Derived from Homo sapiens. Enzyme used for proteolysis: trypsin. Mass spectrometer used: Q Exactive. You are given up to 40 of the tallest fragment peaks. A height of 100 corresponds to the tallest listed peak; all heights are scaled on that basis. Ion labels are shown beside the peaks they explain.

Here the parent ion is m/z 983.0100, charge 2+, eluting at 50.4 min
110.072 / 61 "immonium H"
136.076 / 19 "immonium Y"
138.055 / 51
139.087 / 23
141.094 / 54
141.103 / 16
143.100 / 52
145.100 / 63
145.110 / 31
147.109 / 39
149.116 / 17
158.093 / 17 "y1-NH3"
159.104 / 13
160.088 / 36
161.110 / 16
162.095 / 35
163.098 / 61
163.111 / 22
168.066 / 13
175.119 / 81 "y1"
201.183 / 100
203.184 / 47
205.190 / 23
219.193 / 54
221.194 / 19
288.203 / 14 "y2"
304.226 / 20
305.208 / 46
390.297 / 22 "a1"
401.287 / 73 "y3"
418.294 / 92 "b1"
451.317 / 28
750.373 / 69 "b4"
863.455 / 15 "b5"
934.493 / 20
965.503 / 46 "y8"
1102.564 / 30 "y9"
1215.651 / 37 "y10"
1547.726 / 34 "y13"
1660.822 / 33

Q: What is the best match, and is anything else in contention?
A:
- [iTRAQ8plex]-IC[Carbamidomethyl]GDIHGQYTDLLR, very high

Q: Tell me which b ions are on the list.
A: b1, b4 and b5.

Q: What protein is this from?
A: Serine/threonine-protein phosphatase PP1-beta catalytic subunit (PPP1CB, P62140), residues 60 to 73.